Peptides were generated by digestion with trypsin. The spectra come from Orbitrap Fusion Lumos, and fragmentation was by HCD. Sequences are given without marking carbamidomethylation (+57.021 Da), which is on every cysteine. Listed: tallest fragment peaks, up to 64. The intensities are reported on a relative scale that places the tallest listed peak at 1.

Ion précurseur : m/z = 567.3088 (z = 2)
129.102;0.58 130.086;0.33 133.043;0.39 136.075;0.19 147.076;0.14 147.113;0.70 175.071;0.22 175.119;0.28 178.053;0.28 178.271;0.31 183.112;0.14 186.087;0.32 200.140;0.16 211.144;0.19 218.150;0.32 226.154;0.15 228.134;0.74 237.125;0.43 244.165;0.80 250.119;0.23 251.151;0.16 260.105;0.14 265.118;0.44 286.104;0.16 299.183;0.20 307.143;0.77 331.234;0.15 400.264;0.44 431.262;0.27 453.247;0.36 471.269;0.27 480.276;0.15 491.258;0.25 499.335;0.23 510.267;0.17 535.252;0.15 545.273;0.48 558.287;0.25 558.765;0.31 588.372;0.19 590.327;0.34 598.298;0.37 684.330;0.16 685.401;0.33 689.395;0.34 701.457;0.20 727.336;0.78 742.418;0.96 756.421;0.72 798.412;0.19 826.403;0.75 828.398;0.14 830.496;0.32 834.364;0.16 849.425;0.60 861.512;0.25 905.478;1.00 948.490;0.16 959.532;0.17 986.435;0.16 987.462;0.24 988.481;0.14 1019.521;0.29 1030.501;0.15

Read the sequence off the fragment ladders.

Converting the precursor at m/z 567.3088 (2+) to neutral mass gives 1132.603 Da.

Series: y; read from: C-terminus; start: water plus a proton (19.018):
y1 147.113: +128.095 = K
y2 218.150: +71.037 = A
y3 331.234: +113.084 = L/I
y5 588.372: +257.138 = a gap that may be E + K, or R + T (this step gives no order)
y6 701.457: +113.085 = L/I
y7 830.496: +129.039 = E
y8 959.532: +129.036 = E
Remaining mass between the last y ion and MH+: 174.08 = a mass that would fit S + S

From these steps alone: <174.08>EEL<257.138>LAK. Any L could be I.

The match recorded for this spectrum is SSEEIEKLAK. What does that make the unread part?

SS weighs 174.064, for the gap of 174.08.
EK weighs 257.138, for the gap of 257.138.
The peptide's calculated mass is 1132.598 Da.

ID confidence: good
Explained peaks: y1 +K 147.113, y2 +A 218.150, y3 +L 331.234, y5 +EK 588.372, y6 +I 701.457, y7 +E 830.496, y8 +E 959.532, y8^2 480.276, b2 +SS 175.071, y1-18 129.102, y1-17 130.086, y2-18 200.140, y8-18^2 471.269, b3-18 286.104, a2 147.076
Probable second peptide in the scan: INYGGEVPKR, charge 2, m/z 566.81; its peaks: y1 175.119, b2 228.134, y3 400.264, y4 499.335, y6 685.401, y7 742.418, y8 905.478, y9 1019.521